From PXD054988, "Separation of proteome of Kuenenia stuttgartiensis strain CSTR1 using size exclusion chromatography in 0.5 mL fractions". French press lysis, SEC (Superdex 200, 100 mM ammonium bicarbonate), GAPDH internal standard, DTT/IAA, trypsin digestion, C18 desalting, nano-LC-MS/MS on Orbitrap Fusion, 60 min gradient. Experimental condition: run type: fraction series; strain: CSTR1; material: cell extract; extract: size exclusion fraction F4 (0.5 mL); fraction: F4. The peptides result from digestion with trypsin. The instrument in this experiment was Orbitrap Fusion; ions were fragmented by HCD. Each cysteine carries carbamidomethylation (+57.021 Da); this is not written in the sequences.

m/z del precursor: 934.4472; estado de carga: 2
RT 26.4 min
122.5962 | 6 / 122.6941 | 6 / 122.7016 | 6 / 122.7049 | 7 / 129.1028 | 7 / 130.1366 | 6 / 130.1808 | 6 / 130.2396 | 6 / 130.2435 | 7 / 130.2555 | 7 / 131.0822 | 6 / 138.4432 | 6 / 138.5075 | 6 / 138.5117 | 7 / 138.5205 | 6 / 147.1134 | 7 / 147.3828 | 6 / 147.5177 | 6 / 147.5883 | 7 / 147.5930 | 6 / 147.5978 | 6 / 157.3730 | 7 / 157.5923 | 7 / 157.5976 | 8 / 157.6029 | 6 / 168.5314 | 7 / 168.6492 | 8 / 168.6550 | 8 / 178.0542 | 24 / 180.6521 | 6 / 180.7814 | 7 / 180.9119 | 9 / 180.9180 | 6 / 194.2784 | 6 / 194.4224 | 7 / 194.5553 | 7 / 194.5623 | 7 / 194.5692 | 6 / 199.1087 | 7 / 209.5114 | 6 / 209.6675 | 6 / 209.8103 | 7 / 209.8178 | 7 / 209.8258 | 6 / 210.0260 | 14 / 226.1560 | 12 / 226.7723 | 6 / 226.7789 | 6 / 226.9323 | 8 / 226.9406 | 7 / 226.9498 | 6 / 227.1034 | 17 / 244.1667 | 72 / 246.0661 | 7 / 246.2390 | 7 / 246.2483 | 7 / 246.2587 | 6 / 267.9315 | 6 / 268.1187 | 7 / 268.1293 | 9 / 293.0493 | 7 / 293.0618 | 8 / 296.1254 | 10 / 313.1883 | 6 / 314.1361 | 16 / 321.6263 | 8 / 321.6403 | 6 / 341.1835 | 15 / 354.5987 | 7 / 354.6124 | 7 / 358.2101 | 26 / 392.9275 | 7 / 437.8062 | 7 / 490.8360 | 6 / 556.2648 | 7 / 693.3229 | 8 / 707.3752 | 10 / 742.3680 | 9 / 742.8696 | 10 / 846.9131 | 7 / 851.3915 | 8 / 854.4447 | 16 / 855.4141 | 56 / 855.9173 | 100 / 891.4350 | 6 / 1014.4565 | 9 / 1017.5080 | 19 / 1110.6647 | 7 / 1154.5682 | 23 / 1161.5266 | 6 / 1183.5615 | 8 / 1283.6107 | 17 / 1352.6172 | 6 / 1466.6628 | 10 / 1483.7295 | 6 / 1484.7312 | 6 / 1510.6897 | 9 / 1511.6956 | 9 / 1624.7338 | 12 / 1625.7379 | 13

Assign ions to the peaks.
  147.1134 y(1)
  244.1667 y(2)
  358.2101 y(3)
  707.3752 y(6)
  854.4447 y(7)
  1017.5080 y(8)
  1154.5682 y(9)
  1283.6107 y(10)
  1483.7295 y(12)
  742.3680 y(12)²⁺
  855.4141 y(14)²⁺
  851.3915 b(8)
  1014.4565 b(9)
  1161.5266 b(10)
  1510.6897 b(13)
  1624.7338 b(14)
  129.1028 y(1)-H2O
  226.1560 y(2)-H2O
  341.1835 y(3)-NH3
  131.0822 a(2)
  296.1254 PES-H2O internal
  314.1361 PES internal
  556.2648 PESIE internal
  693.3229 PESIEH internal
  742.8696 y(12)²⁺ 13C
  855.9173 y(14)²⁺ 13C
  1484.7312 y(12) 13C
  1511.6956 b(13) 13C
  1625.7379 b(14) 13C

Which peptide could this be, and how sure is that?
SAPESIEHYFSYVNPK
Match confidence: very strong, 99%
Alternative assignments: none in contention

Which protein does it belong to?
Cold-shock DEAD-box protein A (KsCSTR_31900, A0A6G7GTF2, Kuenenia stuttgartiensis), residues 209 to 224 (not unique: other genes encoding it, 1).

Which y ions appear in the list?
y1, y2, y3, y6, y7, y8, y9, y10, y12 and y14.